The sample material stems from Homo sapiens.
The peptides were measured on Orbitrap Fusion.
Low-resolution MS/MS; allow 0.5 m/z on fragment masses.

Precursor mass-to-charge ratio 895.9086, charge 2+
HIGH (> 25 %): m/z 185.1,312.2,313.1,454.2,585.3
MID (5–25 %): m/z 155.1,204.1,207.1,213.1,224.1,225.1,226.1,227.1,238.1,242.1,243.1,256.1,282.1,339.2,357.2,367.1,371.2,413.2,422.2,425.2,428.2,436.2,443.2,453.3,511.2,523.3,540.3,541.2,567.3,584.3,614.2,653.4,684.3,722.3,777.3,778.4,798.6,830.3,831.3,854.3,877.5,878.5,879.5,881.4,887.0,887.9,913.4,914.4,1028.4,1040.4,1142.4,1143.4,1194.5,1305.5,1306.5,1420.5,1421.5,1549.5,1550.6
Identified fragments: 185.1 = y1, 313.1 = y2, 428.2 = y3, 614.2 = y4, 777.3 = y5, 913.4 = y6, 1028.4 = y7, 1142.4 = y8, 1305.5 = y9, 653.4 = y9++, 1420.5 = y10, 1549.5 = y11, 242.1 = b2, 371.2 = b3, 830.3 = y12-H2O++, 224.1 = b2-H2O, 887.0 = prec-H2O++, 778.4 = y5 iso1, 914.4 = y6 iso1, 1143.4 = y8 iso1, 1306.5 = y9 iso1, 1421.5 = y10 iso1, 1550.6 = y11 iso1
Top hit: IQEDYNDK(+8)YWDQR(+10)
Probability correct: 0.99
Formula: C66[13C]12H109N15[15N]6O27
Monoisotopic mass: 1789.8026 Da
From protein: Gamma-tubulin complex component 2 (TUBGCP2, Q9BSJ2)
Residues: 419-431
Neutral mass: 1789.803 Da
Order taken from the database: I1-Q2